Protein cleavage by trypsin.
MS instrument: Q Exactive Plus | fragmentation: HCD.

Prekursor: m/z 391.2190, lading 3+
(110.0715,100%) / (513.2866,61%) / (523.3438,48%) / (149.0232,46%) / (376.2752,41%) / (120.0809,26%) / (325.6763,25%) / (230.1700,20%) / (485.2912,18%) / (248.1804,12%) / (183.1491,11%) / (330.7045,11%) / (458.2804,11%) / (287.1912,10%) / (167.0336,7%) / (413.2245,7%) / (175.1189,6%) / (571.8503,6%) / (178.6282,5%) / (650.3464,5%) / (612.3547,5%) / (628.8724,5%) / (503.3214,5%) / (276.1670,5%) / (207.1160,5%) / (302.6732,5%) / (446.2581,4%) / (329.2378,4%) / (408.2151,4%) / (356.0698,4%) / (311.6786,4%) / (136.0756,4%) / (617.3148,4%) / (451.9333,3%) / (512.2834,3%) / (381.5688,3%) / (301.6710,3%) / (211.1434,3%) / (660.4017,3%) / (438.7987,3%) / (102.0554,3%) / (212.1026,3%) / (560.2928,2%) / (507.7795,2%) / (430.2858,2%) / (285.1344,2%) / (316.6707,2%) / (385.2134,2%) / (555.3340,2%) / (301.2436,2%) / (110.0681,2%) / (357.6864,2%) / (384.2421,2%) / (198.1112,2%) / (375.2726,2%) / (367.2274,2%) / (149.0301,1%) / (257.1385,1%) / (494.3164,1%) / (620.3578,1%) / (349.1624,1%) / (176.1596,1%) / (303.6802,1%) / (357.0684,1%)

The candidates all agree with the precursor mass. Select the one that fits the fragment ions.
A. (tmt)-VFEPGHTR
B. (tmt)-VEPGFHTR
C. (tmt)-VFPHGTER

Best fit: B
Ion matches (b and y): 5 for A, 11 for B and 2 for C.

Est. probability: 99%
Identified fragments:
102.0554,imm E
110.0715,imm H
120.0809,imm F
175.1189,y1
198.1112,y3-H2O²⁺
207.1160,y3²⁺
230.1700,tag ion
276.1670,y2
301.2436,a1
329.2378,b1
357.6864,y6²⁺
385.2134,precursor-H2O³⁺
413.2245,y3
430.2858,a2
458.2804,b2
555.3340,b3
560.2928,y4
612.3547,b4
617.3148,y5